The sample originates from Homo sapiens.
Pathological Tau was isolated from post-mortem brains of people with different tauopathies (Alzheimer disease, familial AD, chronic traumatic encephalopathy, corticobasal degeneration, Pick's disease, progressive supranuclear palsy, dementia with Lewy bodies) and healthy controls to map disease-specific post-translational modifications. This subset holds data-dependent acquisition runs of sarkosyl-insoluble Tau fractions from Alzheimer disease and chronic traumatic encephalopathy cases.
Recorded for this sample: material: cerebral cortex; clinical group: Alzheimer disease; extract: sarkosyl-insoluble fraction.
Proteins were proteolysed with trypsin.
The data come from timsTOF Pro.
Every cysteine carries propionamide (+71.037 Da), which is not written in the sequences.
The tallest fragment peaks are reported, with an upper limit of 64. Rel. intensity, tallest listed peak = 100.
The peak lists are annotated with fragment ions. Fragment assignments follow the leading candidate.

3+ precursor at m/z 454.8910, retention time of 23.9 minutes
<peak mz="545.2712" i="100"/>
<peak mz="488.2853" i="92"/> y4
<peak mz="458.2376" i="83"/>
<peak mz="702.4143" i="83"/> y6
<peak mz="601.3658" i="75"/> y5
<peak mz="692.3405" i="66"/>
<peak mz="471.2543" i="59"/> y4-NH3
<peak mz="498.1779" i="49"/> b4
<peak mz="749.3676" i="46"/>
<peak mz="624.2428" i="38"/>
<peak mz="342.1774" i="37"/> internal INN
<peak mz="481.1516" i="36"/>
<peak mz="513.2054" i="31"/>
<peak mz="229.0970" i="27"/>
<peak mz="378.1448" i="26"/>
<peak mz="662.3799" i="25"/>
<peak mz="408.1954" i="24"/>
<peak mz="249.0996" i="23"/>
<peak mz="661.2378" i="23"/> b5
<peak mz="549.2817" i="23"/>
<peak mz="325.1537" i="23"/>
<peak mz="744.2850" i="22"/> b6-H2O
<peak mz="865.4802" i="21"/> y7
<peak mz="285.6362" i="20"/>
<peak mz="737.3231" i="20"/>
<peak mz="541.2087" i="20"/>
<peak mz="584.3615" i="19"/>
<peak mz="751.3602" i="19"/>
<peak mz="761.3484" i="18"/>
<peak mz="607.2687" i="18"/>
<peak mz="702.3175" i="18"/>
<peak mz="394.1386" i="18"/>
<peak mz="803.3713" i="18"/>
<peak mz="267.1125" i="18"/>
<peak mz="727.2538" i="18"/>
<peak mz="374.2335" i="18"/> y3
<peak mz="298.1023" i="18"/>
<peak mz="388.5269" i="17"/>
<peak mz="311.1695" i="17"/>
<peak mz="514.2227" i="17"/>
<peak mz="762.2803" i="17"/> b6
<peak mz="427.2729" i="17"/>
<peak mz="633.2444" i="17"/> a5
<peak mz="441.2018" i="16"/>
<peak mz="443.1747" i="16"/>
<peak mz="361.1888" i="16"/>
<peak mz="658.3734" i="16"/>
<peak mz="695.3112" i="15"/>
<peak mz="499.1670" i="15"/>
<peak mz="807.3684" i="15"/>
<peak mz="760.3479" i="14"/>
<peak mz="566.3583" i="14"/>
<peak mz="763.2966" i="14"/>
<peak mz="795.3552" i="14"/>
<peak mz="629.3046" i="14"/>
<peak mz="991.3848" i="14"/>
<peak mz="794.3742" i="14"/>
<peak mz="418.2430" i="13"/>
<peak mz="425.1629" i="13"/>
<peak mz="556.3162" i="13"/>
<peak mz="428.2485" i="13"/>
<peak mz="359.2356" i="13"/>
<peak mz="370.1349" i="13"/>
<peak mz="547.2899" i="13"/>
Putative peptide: CGHEYTINNLK
Confidence: confident
Other possibilities: -
Mass error: +8.3 ppm; Bonds covered: 5 of 10; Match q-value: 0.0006; Protein match: Hydroxyacylglutathione hydrolase, mitochondrial (HAGH, Q16775); Protein's organism: Homo sapiens; Termini: one end was not made by the enzyme